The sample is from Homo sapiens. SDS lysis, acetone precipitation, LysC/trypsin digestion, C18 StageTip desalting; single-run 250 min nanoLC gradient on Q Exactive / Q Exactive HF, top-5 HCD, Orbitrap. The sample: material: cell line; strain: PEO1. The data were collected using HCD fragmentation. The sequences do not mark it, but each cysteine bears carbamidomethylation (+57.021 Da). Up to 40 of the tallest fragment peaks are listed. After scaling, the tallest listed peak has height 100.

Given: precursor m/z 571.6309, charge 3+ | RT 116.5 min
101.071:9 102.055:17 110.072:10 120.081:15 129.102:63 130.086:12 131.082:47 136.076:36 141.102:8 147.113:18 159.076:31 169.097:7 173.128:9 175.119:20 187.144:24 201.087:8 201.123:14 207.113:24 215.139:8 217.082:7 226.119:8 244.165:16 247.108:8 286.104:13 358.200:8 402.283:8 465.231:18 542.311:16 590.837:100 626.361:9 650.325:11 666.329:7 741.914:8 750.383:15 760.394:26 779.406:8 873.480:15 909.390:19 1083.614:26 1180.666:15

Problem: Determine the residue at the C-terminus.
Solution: Arginine, R.

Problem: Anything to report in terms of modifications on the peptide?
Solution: No modifications to list.

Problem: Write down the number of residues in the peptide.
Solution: Peptide length = 16 residues.

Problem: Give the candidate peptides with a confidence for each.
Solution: SASSEAPPLINEDVKR
How sure: very high, 99%
Alternatives: n/a

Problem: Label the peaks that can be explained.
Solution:
- y1, 175.119
- y3, 402.283
- y6, 760.394
- y7, 873.480
- y9, 1083.614
- y9(2+), 542.311
- y10, 1180.666
- y10(2+), 590.837
- y11(2+), 626.361
- b2, 159.076
- a2, 131.082
- internal-AP-CO, 141.102
- internal-AP, 169.097
- internal-EA, 201.087
- internal-SE, 217.082
- Imm-E, 102.055

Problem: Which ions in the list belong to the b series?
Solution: b2.

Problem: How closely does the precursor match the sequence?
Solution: Against the calculated m/z of 571.6320, the error is -1.9 ppm.

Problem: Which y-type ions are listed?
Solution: y1, y3, y6, y7, y9, y10 and y11.